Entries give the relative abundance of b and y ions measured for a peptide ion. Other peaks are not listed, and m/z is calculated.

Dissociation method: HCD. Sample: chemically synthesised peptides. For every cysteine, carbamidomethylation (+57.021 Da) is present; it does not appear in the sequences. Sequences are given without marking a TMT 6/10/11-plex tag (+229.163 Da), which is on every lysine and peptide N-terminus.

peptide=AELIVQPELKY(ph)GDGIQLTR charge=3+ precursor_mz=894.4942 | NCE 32
175.119 (260)[y1] 276.167 (100)[y2] 301.207 (160)[b1] 389.251 (100)[y3] 430.250 (260)[b2] 517.309 (100)[y4] 543.334 (300)[b3] 630.393 (30)[y5]
656.418 (460)[b4] 687.415 (999)[y6] 730.379 (70)[y10^2] 755.486 (380)[b5] 786.921 (290)[y11^2] 790.495 (190)[b10^2] 802.442 (30)[y7] 859.463 (100)[y8]
883.545 (480)[b6] 899.969 (539)[y13^2] 912.010 (100)[b11^2] 940.520 (40)[b12^2] 998.034 (699)[b13^2] 1013.532 (150)[y15^2] 1026.545 (40)[b14^2] 1070.074 (90)[y16^2]
1083.087 (110)[b15^2] 1102.493 (80)[y9] 1109.640 (80)[b8] 1126.616 (50)[y17^2] 1147.116 (70)[b16^2] 1191.138 (60)[y18^2] 1203.658 (40)[b17^2] 1254.182 (90)[b18^2]
1459.751 (20)[y10] 1798.930 (40)[y13]

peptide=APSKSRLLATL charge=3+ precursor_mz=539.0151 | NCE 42
132.102 (270)[y1] 233.150 (416)[y2] 301.207 (999)[b1] 304.187 (21)[y3] 421.779 (624)[b4^2] 465.295 (229)[b5^2] 485.292 (62)[b3] 543.345 (62)[b6^2]
565.877 (42)[y8^2] 599.887 (104)[b7^2] 609.393 (42)[y9^2] 656.429 (104)[b8^2] 657.919 (916)[y10^2] 686.456 (42)[y6] 691.948 (62)[b9^2] 773.488 (42)[y7]

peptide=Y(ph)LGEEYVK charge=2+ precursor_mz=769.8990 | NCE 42
376.276 (999)[y1] 473.200 (829)[b1] 475.344 (320)[y2] 586.284 (200)[b2] 638.407 (290)[y3] 643.305 (160)[b3] 767.450 (190)[y4] 772.348 (320)[b4]
896.493 (50)[y5] 901.391 (440)[b5] 953.514 (230)[y6] 1064.454 (230)[b6] 1066.598 (160)[y7] 1163.522 (90)[b7]

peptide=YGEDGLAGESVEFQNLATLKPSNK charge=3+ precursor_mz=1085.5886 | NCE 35
376.276 (120)[y1] 393.234 (100)[b1] 450.255 (40)[b2] 490.319 (60)[y2] 516.334 (80)[y5^2] 572.876 (50)[y6^2] 577.351 (50)[y3] 579.298 (100)[b3]
623.400 (80)[y7^2] 658.919 (80)[y8^2] 674.403 (999)[y4] 694.325 (420)[b4] 715.461 (30)[y9^2] 751.346 (160)[b5] 772.482 (40)[y10^2] 864.430 (310)[b6]
910.046 (40)[y12^2] 935.467 (320)[b7] 974.567 (20)[y13^2] 992.489 (100)[b8] 1031.661 (220)[y5] 1067.617 (10)[y15^2] 1121.531 (200)[b9] 1144.745 (110)[y6]
1196.168 (10)[y18^2] 1208.563 (160)[b10] 1245.793 (150)[y7] 1281.221 (20)[y20^2] 1291.181 (70)[b20^2] 1307.632 (110)[b11] 1316.830 (180)[y8] 1429.914 (40)[y9]
1436.674 (200)[b12] 1543.957 (60)[y10] 1583.743 (60)[b13] 1672.016 (20)[y11] 1711.801 (30)[b14] 1825.844 (20)[b15]

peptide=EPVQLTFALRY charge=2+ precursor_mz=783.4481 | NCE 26
359.213 (589)[b1] 522.303 (30)[y4] 555.334 (40)[b3] 604.345 (60)[y10^2] 683.393 (60)[b4] 692.911 (300)[b10^2] 770.420 (70)[y6] 796.477 (80)[b5]
883.504 (70)[y7] 897.524 (50)[b6] 1011.562 (80)[y8] 1044.593 (90)[b7] 1110.631 (40)[y9] 1115.630 (80)[b8] 1207.683 (999)[y10] 1228.714 (50)[b9]

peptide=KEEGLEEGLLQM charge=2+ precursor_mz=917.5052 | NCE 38
150.058 (30)[y1] 278.117 (40)[y2] 572.834 (230)[b6^2] 587.428 (60)[b1] 637.356 (280)[b7^2] 665.866 (999)[b8^2] 716.471 (40)[b2] 722.408 (240)[b9^2]
778.950 (50)[b10^2] 842.980 (10)[b11^2] 845.513 (30)[b3] 902.535 (30)[b4] 1015.619 (30)[b5] 1144.661 (50)[b6] 1273.704 (40)[b7] 1330.725 (80)[b8]
1443.810 (40)[b9]

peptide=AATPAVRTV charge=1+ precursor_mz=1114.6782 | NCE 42
219.134 (60)[y2] 301.207 (759)[b1] 372.244 (999)[b2] 375.235 (80)[y3] 473.292 (829)[b3] 641.382 (390)[b5] 642.393 (120)[y6] 740.450 (90)[b6]
896.552 (40)[b7] 997.599 (20)[b8]

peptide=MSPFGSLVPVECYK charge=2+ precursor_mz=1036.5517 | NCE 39
361.211 (999)[b1] 376.276 (629)[y1] 448.243 (919)[b2] 539.339 (250)[y2] 545.295 (20)[b3] 562.305 (10)[y7^2] 692.364 (110)[b4] 699.370 (300)[y3]
749.385 (120)[b5] 828.412 (190)[y4] 836.417 (400)[b6] 927.481 (40)[y5] 949.501 (380)[b7] 1024.533 (849)[y6] 1048.570 (300)[b8] 1123.602 (100)[y7]
1236.686 (20)[y8] 1244.691 (20)[b10] 1323.718 (20)[y9] 1380.740 (20)[y10]

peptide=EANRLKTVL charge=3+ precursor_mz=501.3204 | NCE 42
132.102 (500)[y1] 231.170 (624)[y2] 350.701 (999)[b4^2] 407.243 (400)[b5^2] 572.374 (350)[y8^2] 585.872 (899)[b6^2] 636.395 (350)[b7^2] 689.476 (400)[y4]
700.394 (524)[b4] 802.560 (150)[y5] 813.478 (599)[b5]

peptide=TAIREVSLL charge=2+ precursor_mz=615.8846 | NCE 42
132.102 (229)[y1] 245.186 (295)[y2] 331.218 (393)[b1] 332.218 (49)[y3] 336.224 (491)[b4^2] 400.745 (540)[b5^2] 402.255 (999)[b2] 450.279 (180)[b6^2]
450.779 (65)[y8^2] 493.795 (737)[b7^2] 515.339 (917)[b3] 550.337 (311)[b8^2] 671.440 (49)[b4] 716.430 (147)[y6] 800.483 (49)[b5] 829.514 (115)[y7]
899.551 (49)[b6] 900.551 (328)[y8] 986.583 (131)[b7]

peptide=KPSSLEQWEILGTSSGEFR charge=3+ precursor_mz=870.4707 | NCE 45
175.119 (559)[y1] 294.218 (200)[b1^2] 322.187 (599)[y2] 342.744 (20)[b2^2] 386.260 (220)[b3^2] 429.776 (400)[b4^2] 451.230 (50)[y3] 486.318 (290)[b5^2]
550.839 (619)[b6^2] 587.428 (999)[b1] 595.283 (80)[y5] 614.869 (509)[b7^2] 682.315 (100)[y6] 707.908 (80)[b8^2] 771.513 (50)[b3] 772.430 (30)[b9^2]
783.363 (110)[y7] 840.385 (390)[y8] 858.545 (160)[b4] 953.469 (300)[y9] 971.629 (110)[b5] 1066.553 (190)[y10] 1100.672 (230)[b6] 1195.595 (100)[y11]
1228.730 (100)[b7] 1381.675 (30)[y12]

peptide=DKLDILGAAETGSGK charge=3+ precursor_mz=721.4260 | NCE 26
339.703 (20)[y5^2] 345.197 (50)[b1] 351.731 (20)[b2^2] 376.276 (50)[y1] 408.273 (20)[b3^2] 433.297 (190)[y2] 439.743 (10)[y7^2] 465.787 (689)[b4^2]
475.261 (10)[y8^2] 503.772 (30)[y9^2] 520.329 (170)[y3] 522.329 (180)[b5^2] 560.314 (30)[y10^2] 577.351 (490)[y4] 578.871 (490)[b6^2] 607.381 (250)[b7^2]
642.900 (599)[b8^2] 678.398 (999)[y5] 742.940 (909)[b10^2] 793.464 (519)[b11^2] 807.441 (290)[y6] 821.974 (200)[b12^2] 865.490 (170)[b13^2] 878.478 (210)[y7]
894.001 (40)[b14^2] 909.540 (70)[y14^2] 930.566 (30)[b4] 949.515 (70)[y8] 1006.537 (220)[y9] 1043.650 (30)[b5] 1119.621 (70)[y10] 1213.756 (20)[b7]
1232.705 (160)[y11] 1284.793 (30)[b8] 1355.830 (20)[b9] 1484.872 (20)[b10]